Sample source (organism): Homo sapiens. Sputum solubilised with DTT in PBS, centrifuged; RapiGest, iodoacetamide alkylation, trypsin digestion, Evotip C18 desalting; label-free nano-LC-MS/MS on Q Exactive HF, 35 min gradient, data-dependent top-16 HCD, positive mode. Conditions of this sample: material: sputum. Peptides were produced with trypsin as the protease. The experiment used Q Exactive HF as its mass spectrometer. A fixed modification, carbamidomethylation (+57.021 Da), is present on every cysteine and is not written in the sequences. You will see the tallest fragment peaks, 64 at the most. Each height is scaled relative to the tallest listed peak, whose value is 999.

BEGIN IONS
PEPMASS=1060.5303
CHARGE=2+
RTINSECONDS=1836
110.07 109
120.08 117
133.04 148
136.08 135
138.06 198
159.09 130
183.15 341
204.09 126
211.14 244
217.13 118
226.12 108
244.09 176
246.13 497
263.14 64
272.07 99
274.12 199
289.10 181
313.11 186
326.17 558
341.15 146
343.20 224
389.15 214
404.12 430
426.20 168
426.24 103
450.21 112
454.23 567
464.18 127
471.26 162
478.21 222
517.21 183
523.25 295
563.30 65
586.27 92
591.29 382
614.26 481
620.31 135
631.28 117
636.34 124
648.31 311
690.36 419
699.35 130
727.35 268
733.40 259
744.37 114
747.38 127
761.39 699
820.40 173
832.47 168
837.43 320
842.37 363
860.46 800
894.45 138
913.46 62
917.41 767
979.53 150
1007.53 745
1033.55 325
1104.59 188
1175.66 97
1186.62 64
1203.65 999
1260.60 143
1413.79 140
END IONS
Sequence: GLPENHIVFPVPIDQCIDG
Est. probability: 90%
Mods: only the fixed ones; Molecular formula: C95H146N24O29S; Calculated mass: 2119.0408 Da; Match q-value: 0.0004; Source protein: Neutrophil gelatinase-associated lipocalin (LCN2, P80188); Protein positions: 180-198; Taxon: Homo sapiens; Observed mass: 2119.046 Da; Order not fixed by the main ion series: G1-H6, P12-I13, D14-Q15, C16-G19
Ions assigned: 464.18 (y4), 917.41 (y8), 1260.60 (y11), 648.31 (b6), 761.39 (b7), 860.46 (b8), 1007.53 (b9), 1104.59 (b10), 1203.65 (b11), 1413.79 (b13), 631.28 (b6-NH3), 744.37 (b7-NH3), 1186.62 (b11-NH3), 620.31 (a6), 733.40 (a7), 832.47 (a8), 979.53 (a9), 1175.66 (a11), 326.17 (internal PID), 341.15 (internal PEN), 389.15 (internal CID), 404.12 (internal DQC), 454.23 (internal LPEN), 478.21 (internal PENH), 517.21 (internal IDQC), 591.29 (internal PENHI), 614.26 (internal PIDQC), 690.36 (internal PENHIV), 727.35 (internal PIDQCI), 110.07 (imm. H), 120.08 (imm. F), 133.04 (imm. C(cam))